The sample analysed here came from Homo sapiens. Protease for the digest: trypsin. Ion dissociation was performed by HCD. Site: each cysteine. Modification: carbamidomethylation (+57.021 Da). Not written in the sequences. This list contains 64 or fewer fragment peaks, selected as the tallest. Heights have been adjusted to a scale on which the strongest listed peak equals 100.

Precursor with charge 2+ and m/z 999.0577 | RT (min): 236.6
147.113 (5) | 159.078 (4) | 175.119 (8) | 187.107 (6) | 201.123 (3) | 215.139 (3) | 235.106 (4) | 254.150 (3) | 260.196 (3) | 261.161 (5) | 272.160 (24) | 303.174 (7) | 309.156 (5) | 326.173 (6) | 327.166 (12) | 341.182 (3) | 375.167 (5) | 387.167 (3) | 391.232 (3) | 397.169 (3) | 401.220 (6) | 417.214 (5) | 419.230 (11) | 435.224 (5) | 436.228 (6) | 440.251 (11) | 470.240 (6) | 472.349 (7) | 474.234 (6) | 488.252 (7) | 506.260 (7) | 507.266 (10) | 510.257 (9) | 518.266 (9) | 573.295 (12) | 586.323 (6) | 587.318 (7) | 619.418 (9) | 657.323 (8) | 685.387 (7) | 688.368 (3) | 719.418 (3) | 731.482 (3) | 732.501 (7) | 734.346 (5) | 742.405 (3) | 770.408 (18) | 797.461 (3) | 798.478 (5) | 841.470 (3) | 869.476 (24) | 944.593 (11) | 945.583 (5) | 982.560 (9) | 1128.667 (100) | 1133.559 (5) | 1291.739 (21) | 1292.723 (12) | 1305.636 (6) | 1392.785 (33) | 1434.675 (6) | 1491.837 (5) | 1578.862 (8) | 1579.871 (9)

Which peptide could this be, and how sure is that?
SAIFSVTYPSPDIFLVIK (99%)

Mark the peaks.
y1 at 147.11; b2 at 159.08; SV internal at 187.11; VT internal at 201.12; FS internal at 235.11; b3-H2O at 254.15; y2 at 260.20; IF internal at 261.16; b3 at 272.16; PDI internal at 326.17; a4 at 391.23; PSPD internal at 397.17; b4-H2O at 401.22; b4 at 419.23; FSVT internal at 435.22; y4 at 472.35; b5-H2O at 488.25; b5 at 506.26; PSPDI internal at 510.26; PDIFL internal at 586.32; b6-H2O at 587.32; y5 at 619.42; PSPDIF internal at 657.32; PDIFLV internal at 685.39; b7-H2O at 688.37; y6 at 732.50; y8 at 944.59; y10 at 1128.67; y11 at 1291.74; y12 at 1392.79; y13 at 1491.84; y14 at 1578.86; y14 iso1 at 1579.87

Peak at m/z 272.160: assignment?
The ion at m/z 272.160 is b3, corresponding to the first 3 residues (SAI), charge 1+.

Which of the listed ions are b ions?
b2, b3, b4 and b5.

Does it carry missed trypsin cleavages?
No, none.